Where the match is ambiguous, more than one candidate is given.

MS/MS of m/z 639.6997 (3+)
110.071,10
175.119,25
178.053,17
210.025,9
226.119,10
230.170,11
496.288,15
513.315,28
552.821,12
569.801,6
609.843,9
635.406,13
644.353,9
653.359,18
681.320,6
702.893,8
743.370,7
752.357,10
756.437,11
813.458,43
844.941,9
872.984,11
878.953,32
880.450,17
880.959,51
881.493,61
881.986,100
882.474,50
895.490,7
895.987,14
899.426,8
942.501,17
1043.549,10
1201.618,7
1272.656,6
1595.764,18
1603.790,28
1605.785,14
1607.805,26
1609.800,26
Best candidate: (+304.21)-RAIASATEGGSVPQIR, probability 0.99
Mods: a TMTpro tag on the N-terminus | Molecular formula: C75[13C]7H142N24[15N]2O26 | Calculated mass: 1916.0764 Da | Precursor mass error: +0.4 ppm | Share of listed intensity explained: 27% | Cleavages seen: 10 of 15 | Protein's organism: Mus musculus
Annotated peaks:
110.071,10 "?"
175.119,25 "y1"
178.053,17 "?"
210.025,9 "?"
226.119,10 "?"
230.170,11 "?"
496.288,15 "y4-NH3"
513.315,28 "y4"
552.821,12 "b8++"
569.801,6 "?"
609.843,9 "b10++"
635.406,13 "?"
644.353,9 "b11-H2O++"
653.359,18 "b11++"
681.320,6 "?"
702.893,8 "b12++"
743.370,7 "?"
752.357,10 "?"
756.437,11 "y7"
813.458,43 "y8"
844.941,9 "?"
872.984,11 "?"
878.953,32 "?"
880.450,17 "?"
880.959,51 "?"
881.493,61 "?"
881.986,100 "?"
882.474,50 "?"
895.490,7 "?"
895.987,14 "?"
899.426,8 "?"
942.501,17 "y9"
1043.549,10 "y10"
1201.618,7 "y12"
1272.656,6 "y13"
1595.764,18 "?"
1603.790,28 "?"
1605.785,14 "?"
1607.805,26 "?"
1609.800,26 "?"
Likely interfering peptide: (+304.21)-C(+57.02)SEAFVREPSK(+304.21) [z=3] - y3 = 635.406; b3 = 681.320; b4 = 752.357; b5 = 899.426

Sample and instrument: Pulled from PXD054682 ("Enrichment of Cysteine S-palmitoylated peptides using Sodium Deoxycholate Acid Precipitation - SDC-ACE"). The study's record names Acyrthosiphon pisum and Mus musculus. Experimental condition: material: tissue membrane protein fraction (pooled TMT mix of six tissues); tmt channels: kidney, heart, brain, liver, brown adipose tissue, white adipose tissue (2 replicates each), tissue mixture; extract: SDC-ACE enriched de-palmitoylated peptides; method: TMTpro labelling, high pH RP fractionation, Orbitrap Exploris 480, HCD; fraction: high pH fraction 04. The sample was digested using trypsin. Peptides were fragmented with HCD.